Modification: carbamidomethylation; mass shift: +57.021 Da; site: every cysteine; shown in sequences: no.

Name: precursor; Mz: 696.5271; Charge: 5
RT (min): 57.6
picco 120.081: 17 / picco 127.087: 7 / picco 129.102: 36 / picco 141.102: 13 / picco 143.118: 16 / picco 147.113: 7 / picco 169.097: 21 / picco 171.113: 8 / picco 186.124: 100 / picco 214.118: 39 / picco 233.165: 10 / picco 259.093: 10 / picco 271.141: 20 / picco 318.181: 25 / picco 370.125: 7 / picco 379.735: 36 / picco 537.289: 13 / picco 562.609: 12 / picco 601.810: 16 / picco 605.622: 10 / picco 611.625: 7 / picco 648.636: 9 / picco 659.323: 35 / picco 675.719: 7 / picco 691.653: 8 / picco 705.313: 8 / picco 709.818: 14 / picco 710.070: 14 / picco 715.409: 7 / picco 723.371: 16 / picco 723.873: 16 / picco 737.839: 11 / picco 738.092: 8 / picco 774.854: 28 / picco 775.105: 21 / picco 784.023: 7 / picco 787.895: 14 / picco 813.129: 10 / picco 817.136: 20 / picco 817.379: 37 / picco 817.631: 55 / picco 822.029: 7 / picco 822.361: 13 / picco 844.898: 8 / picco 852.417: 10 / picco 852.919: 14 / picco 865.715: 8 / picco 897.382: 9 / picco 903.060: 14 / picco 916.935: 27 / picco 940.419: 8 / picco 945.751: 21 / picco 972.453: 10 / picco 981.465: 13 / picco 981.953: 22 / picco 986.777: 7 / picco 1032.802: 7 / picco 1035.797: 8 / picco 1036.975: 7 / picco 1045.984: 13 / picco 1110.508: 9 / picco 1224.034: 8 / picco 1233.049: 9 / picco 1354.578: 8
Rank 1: NVGIFLKNEDEEEEEEEKDEAEDLLGRGSR [near certain, 99%]
Monoisotopic mass: 3477.6019 Da | Precursor error: -0.8 ppm | Protein's organism: Homo sapiens
Fragment ions:
* 379.735 = y7^2
* 537.289 = y10^2
* 601.810 = y11^2
* 659.323 = y12^2
* 723.371 = y13^2
* 787.895 = y14^2
* 852.417 = y15^2
* 916.935 = y16^2
* 611.625 = y16^3
* 981.465 = y17^2
* 1045.984 = y18^2
* 1110.508 = y19^2
* 822.029 = y21^3
* 903.060 = y23^3
* 945.751 = y24^3
* 214.118 = b2
* 271.141 = b3
* 972.453 = y17-18^2
* 1036.975 = y18-18^2
* 1224.034 = y21-17^2
* 186.124 = a2
* 143.118 = internal-GI-28
* 171.113 = internal-GI
* 259.093 = internal-EE
* 318.181 = internal-GIF
* 120.081 = immonium F
* 723.873 = y13^2 iso1
* 822.361 = y21^3 iso1
* 852.919 = y15^2 iso1

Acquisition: The biological material was derived from Homo sapiens. Recorded for this sample: clinical group: histologically normal; time: fetal; material: ovary; extract: basic reversed-phase peptide fractionation; method: basic reversed-phase fractionation, LTQ Orbitrap Elite; fraction: 05. The peptides come from proteins digested with trypsin. Fragmentation: HCD.